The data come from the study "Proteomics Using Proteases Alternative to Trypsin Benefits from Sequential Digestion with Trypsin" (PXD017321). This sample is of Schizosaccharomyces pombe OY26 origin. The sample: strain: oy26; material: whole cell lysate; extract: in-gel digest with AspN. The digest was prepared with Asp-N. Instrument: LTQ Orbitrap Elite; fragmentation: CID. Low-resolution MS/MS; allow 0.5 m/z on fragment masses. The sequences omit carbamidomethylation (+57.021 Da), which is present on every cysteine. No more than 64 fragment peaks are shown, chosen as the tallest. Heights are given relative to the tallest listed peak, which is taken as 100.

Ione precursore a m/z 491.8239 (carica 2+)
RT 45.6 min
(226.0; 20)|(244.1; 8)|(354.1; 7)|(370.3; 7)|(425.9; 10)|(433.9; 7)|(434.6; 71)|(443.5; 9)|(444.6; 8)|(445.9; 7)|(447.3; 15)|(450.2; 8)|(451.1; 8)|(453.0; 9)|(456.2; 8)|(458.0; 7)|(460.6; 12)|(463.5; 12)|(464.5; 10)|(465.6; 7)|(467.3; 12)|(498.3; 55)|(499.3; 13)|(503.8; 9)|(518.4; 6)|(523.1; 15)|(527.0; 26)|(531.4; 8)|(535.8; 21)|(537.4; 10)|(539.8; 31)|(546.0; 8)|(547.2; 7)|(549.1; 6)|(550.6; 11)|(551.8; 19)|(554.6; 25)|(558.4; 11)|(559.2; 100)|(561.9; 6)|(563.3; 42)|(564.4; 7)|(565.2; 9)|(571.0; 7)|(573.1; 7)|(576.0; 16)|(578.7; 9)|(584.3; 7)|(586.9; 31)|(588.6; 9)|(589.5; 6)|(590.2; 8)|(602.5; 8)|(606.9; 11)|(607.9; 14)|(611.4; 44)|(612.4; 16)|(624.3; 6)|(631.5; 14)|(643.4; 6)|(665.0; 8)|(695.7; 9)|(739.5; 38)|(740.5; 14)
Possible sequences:
1. DKKLPILR (99%)
Monoisotopic mass: 981.6335 Da | Mass error: -0.3 ppm | Source protein: Squalene synthase (erg9, P36596) | Residues: 86-93 | Neutral mass: 981.633 Da
Peak assignments: {"b2-H2O": 226.0, "b2": 244.1, "b3-H2O": 354.1, "y6²⁺": 370.3, "y7²⁺": 434.6, "b4-H2O": 467.3, "y4": 498.3, "y4 iso1": 499.3, "b5-NH3": 565.2, "y5": 611.4, "y5 iso1": 612.4, "y6": 739.5, "y6 iso1": 740.5}